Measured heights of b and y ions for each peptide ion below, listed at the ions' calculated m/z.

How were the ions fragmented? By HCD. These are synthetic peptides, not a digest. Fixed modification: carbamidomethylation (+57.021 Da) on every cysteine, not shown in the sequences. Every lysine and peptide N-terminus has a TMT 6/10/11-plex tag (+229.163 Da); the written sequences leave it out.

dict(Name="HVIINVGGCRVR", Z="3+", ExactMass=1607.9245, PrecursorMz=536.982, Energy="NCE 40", mz_array=np.array([175.12,466.30,367.23,579.38,806.51,704.36,917.47,692.47,290.19,668.38,647.34,233.65,274.19,403.76,515.78,572.32,803.43,1030.56,1143.64,352.68,402.22,459.24,184.12,346.74,430.29]), intensity_array=np.array([100,90,61,55,15,14,14,11,9,9,8,7,7,7,7,7,7,7,7,5,5,5,4,4,3]), assignment=["y1","b2","b1","b3","b5","y6","y8","b4","b3(2+)","b10(2+)","y5","b2(2+)","y2","b5(2+)","y9(2+)","y10(2+)","y7","y9","y10","y6(2+)","y7(2+)","y8(2+)","b1(2+)","b4(2+)","y3"])

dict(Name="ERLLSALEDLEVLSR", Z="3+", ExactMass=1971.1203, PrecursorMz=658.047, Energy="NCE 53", mz_array=np.array([175.12,628.86,258.16,474.30,359.21,716.43,414.76,262.15,450.28,571.34,375.24,506.82,603.35,515.31,371.24,828.51,899.55,1256.70,314.70,831.46,960.50,628.40,685.40,741.48,1012.64,1073.58,1141.68,1231.65]), intensity_array=np.array([100,86,54,40,34,29,27,26,26,24,20,20,16,14,9,9,9,9,8,8,6,5,3,3,3,3,2,2]), assignment=["y1","b9(2+)","b2(2+)","y4","b1","y6","b5(2+)","y2","b6(2+)","b8(2+)","y3","b7(2+)","y5","b2","b4(2+)","b5","b6","b9","b3(2+)","y7","y8","b3","b10(2+)","b4","b7","y9","b8","y11"])

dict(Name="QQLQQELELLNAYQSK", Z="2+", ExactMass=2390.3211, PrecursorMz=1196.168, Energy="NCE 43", mz_array=np.array([486.29,358.23,599.37,463.31,727.43,376.28,984.53,591.37,855.49,1226.66,754.43,825.47,939.51,1097.62,1052.59,1165.68,1339.74,1294.72,1452.83]), intensity_array=np.array([100,93,43,41,39,30,27,22,21,16,15,11,11,11,5,3,3,1,1]), assignment=["b2","b1","b3","y2","b4","y1","b6","y3","b5","b8","y4","y5","y6","b7","y7","y8","b9","y9","b10"])

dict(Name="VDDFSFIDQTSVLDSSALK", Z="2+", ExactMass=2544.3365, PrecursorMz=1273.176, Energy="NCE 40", mz_array=np.array([559.29,376.28,734.46,444.27,793.39,1168.57,940.46,489.36,706.36,329.24,962.57,560.40,1053.55,849.49,647.43,1148.67,1296.63,1377.78,1249.72,1061.64,1397.68,1811.89,1484.71,1492.81,1583.78]), intensity_array=np.array([100,71,45,43,39,39,38,31,24,22,19,18,18,17,12,9,9,7,6,5,4,4,3,3,3]), assignment=["b3","y1","y5","b2","b5","b8","b6","y2","b4","b1","y7","y3","b7","y6","y4","y9","b9","y11","y10","y8","b10","b14","b11","y12","b12"])

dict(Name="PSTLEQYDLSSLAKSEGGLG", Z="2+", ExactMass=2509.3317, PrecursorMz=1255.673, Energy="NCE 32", mz_array=np.array([1104.59,996.56,1163.58,757.43,1218.16,1347.77,885.49,628.39,1161.62,1147.65,876.50,1234.68,947.54,1040.07,1048.55,515.30,1462.80,414.26,1133.10,1276.66,1060.62,1625.86]), intensity_array=np.array([100,77,76,60,49,49,38,35,35,31,29,28,27,27,23,21,19,18,17,14,12,12]), assignment=["b16(2+)","b14(2+)","b8","b5","b19(2+)","y12","b6","b4","b18(2+)","y10","y7","y11","y8","b15(2+)","b7","b3","y13","b2","b17(2+)","b9","y9","y14"])

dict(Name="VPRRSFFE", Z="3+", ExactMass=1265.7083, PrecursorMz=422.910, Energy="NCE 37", mz_array=np.array([148.06,329.24,469.75,295.13,486.80,291.70,369.75,413.27,685.33,582.39,560.33]), intensity_array=np.array([100,86,43,41,22,19,16,14,11,5,3]), assignment=["y1","b1","y7(2+)","y2","b6(2+)","b3(2+)","b4(2+)","b5(2+)","y5","b3","b7(2+)"])

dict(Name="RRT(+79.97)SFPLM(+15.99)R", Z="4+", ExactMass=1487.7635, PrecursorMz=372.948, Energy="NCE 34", mz_array=np.array([479.25,405.71,175.12,322.15,435.24,532.29,241.80,266.65,270.81,271.69,181.46,386.27,362.20,193.64]), intensity_array=np.array([100,68,59,59,50,38,34,27,23,19,8,6,5,2]), assignment=["b5(2+)","b4(2+)","y1","y2","y3","y4","b3(3+)","y4(2+)","b4(3+)","b2(2+)","b2(3+)","b1","b3(2+)","b1(2+)"])

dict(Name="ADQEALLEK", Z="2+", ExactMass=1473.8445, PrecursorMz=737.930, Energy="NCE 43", mz_array=np.array([416.23,744.37,673.34,376.28,857.46,505.32,618.40,301.21,544.29,802.52,970.54,731.49,1059.62,1099.58,931.57]), intensity_array=np.array([100,59,56,52,38,35,28,24,24,15,15,12,10,7,6]), assignment=["b2","b5","b4","y1","b6","y2","y3","b1","b3","y5","b7","y4","y7","b8","y6"])